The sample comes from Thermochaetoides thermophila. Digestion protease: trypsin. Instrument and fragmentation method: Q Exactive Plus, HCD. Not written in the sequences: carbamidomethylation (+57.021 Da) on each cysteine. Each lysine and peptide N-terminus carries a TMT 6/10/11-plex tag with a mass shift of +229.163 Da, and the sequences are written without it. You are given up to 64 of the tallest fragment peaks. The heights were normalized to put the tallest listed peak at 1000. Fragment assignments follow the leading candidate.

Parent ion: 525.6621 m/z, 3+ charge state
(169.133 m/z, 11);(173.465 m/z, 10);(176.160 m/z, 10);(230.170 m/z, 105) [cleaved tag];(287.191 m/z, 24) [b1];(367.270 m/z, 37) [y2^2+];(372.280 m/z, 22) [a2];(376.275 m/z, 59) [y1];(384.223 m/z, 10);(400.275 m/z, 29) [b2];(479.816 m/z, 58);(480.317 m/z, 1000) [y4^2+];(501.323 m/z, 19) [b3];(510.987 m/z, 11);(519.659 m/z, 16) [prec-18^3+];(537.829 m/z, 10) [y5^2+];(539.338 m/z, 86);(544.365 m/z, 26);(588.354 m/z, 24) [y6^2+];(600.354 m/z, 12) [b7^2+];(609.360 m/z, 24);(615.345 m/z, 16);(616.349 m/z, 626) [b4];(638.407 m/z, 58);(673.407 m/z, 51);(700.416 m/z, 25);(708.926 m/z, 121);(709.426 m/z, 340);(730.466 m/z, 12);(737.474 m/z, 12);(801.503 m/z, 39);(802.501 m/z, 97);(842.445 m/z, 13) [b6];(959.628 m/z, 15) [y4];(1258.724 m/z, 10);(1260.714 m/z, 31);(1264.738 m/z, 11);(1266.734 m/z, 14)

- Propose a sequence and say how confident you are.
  {"GITDPEKK": "99%"}

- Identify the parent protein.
  GMP synthase [glutamine-hydrolyzing] (CTHT_0036600, G0S7K1, Chaetomium thermophilum), residues 298 to 305.

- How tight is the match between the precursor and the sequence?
  By calculation the m/z is 525.6622, which means an error of -0.2 ppm.

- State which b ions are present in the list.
  b1, b2, b3, b4, b6 and b7.

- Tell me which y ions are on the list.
  y1, y2, y4, y5 and y6.